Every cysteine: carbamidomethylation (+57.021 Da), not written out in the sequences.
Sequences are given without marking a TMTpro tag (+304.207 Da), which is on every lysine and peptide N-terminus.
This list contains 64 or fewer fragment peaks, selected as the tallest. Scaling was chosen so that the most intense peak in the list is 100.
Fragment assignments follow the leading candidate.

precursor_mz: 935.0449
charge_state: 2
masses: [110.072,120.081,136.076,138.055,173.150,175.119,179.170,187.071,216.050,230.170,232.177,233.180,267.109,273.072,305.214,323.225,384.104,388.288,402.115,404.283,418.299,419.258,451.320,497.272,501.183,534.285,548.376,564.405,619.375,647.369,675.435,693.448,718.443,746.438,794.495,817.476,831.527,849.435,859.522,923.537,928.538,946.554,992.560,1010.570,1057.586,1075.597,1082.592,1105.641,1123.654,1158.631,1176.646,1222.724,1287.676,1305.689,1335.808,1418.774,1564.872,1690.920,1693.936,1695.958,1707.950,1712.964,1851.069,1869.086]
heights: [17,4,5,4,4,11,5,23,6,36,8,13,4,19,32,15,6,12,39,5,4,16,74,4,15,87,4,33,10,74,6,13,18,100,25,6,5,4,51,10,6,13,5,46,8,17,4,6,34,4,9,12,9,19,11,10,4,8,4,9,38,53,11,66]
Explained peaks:
451.320: y1
564.405: y2
693.448: y3
794.495: y4
923.537: y5
1010.570: y6
1123.654: y7
1222.724: y8
1335.808: y9
419.258: b1
534.285: b2
647.369: b3
746.438: b4
859.522: b5
946.554: b6
1075.597: b7
1176.646: b8
1305.689: b9
1418.774: b10
675.435: y3-H2O
992.560: y6-H2O
497.272: y6-NH3++
1105.641: y7-H2O
928.538: b6-H2O
1057.586: b7-H2O
1158.631: b8-H2O
1287.676: b9-H2O
619.375: a3
718.443: a4
831.527: a5
1869.086: precursor
305.214: intact tag
Top candidate: NDLVISETELK (almost certain, 99%)
Calculated mass: 1868.0752 Da
Error: +0.0 ppm
Cleavages seen: 10 of 10
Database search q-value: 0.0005
Protein: Adenylyl cyclase-associated protein 2 (CAP2, P40123)
Order taken from the database: none

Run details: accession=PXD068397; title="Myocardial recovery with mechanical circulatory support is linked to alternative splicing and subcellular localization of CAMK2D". The analysed material came from Homo sapiens. Digestion protease: trypsin. Data acquired on Q Exactive HF-X. Multiply charged fragments may be listed at their singly charged m/z, since the data were charge-deconvoluted.